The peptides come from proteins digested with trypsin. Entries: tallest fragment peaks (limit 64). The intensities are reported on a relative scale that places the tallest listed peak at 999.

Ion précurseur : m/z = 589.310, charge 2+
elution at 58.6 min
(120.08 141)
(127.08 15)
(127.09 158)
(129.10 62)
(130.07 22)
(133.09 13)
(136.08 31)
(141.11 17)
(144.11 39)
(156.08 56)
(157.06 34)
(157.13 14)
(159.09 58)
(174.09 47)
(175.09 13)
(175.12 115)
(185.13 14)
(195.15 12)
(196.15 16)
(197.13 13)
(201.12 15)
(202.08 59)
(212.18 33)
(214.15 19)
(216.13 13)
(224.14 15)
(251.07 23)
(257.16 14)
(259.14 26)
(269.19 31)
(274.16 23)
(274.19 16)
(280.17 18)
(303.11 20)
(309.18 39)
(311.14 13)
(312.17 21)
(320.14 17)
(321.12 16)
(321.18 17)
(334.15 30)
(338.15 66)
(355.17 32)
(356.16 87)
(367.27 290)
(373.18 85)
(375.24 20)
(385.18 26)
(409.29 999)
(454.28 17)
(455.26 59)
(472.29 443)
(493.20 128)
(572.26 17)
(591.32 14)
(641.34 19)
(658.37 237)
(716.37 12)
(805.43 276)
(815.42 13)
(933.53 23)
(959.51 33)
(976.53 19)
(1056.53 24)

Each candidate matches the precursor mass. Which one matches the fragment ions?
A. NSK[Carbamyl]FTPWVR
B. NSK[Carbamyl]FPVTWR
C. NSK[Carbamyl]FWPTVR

C (NSK[Carbamyl]FWPTVR). Matched b and y fragment ions: 7 for A, 7 for B and 9 for C.

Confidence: 90%
Ion assignments:
imm F 120.08
imm W 159.09
a2 174.09
y1 175.12
internal-TV 201.12
b2 202.08
y2-17 257.16
internal-SK[Carbamyl] 259.14
y2 274.19
y5-17(2+) 321.18
internal-FW 334.15
b3-18 355.17
b3-17 356.16
b3 373.18
y3 375.24
y4-18 454.28
y4-17 455.26
y4 472.29
y5-17 641.34
y5 658.37
y6 805.43
y7-17 959.51
y7 976.53